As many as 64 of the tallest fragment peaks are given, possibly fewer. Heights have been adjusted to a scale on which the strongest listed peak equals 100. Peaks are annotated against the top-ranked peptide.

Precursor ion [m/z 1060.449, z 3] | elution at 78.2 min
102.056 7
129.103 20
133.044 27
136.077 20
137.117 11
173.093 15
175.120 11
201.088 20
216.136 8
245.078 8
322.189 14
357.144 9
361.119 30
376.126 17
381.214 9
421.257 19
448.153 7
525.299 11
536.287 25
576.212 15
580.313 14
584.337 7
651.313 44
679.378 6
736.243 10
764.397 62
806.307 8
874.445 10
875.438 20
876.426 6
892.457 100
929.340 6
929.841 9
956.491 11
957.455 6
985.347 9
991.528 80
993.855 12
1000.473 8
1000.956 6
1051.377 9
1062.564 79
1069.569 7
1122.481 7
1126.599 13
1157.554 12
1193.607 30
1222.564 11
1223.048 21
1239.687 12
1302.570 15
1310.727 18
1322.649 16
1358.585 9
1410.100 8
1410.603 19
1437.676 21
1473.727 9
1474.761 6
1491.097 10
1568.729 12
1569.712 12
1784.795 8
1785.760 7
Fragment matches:
immonium E	102.06
immonium C(cam)	133.04
a2	173.09
y1	175.12
b2	201.09
int(SK)	216.14
int(DE)	245.08
y2	322.19
b3	361.12
y3	421.26
b4	448.15
y4	536.29
b5	576.21
y5	651.31
b6	736.24
y6	764.40
b14++	806.31
y7-H2O	874.45
y7-NH3	875.44
y7	892.46
b16++	929.34
b16++ iso1	929.84
b17-NH3++	985.35
y8	991.53
b17++	993.86
y17++	1000.47
y9	1062.56
y10	1193.61
y22++	1302.57
y11	1322.65
y24++	1410.10
y24++ iso1	1410.60
y12	1437.68
y13	1568.73
y15	1784.80
Best hit: AEC(cam)SQC(cam)SNNESKSEMDEMAVQLDDVFR
Match confidence: firm, 99%
Modified residues: carbamidomethylation on C3 and carbamidomethylation on C6; Formula: C125H199N37O52S4; Share of listed intensity explained: 71%; Bond coverage: 20 of 26; Taxon: Homo sapiens; Neutral mass: 3178.325 Da

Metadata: Taxonomy: Homo sapiens. Recorded for this sample: extract: whole proteome; method: triplex SILAC (light/medium/heavy), basic reversed-phase fractionation, Q Exactive; silac mix: light DMSO, medium lenalidomide 1 uM, heavy lenalidomide 10 uM; fraction: 20. The peptides result from digestion with trypsin. Which fragmentation method? HCD.